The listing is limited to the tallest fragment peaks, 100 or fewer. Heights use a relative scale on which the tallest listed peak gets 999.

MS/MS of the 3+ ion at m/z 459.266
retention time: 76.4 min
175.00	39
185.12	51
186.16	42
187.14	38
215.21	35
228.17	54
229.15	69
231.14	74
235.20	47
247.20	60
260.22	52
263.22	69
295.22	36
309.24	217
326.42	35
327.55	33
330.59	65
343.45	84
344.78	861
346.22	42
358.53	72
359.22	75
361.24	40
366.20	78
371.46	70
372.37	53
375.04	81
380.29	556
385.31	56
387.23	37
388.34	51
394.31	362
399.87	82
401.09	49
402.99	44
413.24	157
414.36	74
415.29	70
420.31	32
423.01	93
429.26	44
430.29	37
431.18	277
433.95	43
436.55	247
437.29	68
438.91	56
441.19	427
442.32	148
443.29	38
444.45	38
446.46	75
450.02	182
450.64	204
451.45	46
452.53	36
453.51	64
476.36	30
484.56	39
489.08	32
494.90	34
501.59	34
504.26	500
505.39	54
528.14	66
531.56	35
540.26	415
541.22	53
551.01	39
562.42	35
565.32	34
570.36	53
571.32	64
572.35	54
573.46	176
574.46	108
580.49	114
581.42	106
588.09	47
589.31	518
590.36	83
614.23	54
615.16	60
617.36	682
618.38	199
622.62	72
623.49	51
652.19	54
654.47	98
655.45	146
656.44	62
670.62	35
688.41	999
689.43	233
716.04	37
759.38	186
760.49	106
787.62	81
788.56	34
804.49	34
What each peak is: 260.22 (y2 +LK), 504.26 (y4 +ED), 617.36 (y5 +I), 309.24 (y5++), 394.31 (y7++ +VA), 450.64 (y8++ +L), 589.31 (b5), 759.38 (b7 +VA), 380.29 (b7++), 344.78 (y6++ or b6++), 688.41 (y6 or b6), 505.39 (y4 isotope), 590.36 (b5 isotope), 618.38 (y5 isotope), 760.49 (b7 isotope)
Peptide: FQSLLVAIEDLK (prob. 99%)
Calculated mass: 1374.7759 Da
Explained intensity: 46%
Bonds covered: 5 of 11
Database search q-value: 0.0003
Order taken from the database: F1-L4, V6-A7, E9-D10, L11-K12

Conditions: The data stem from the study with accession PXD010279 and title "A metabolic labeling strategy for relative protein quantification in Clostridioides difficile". The sample analysed here came from Clostridioides difficile 630. The study establishes 15N metabolic labeling for relative protein quantification in Clostridioides difficile 630Δerm. Cytosolic proteomes of cells grown in complex medium (BHI) and two minimal media (CDMM, CDCM), harvested in late exponential and early stationary phase in biological triplicates, were spiked with a 15N-labelled heavy standard and compared with label-free quantification (NSAF, LFQ). Conditions of this sample: strain: 630Δerm; material: cells; extract: cytosolic protein fraction; medium: brain heart infusion (BHI) complex medium; time: late exponential phase; internal standard: 15N-labelled cells grown on 15N-CDCM. Digestion: trypsin. MS instrument: LTQ Orbitrap Velos | fragmentation: CID. Fragments were measured at unit resolution, so match them within 0.5 m/z.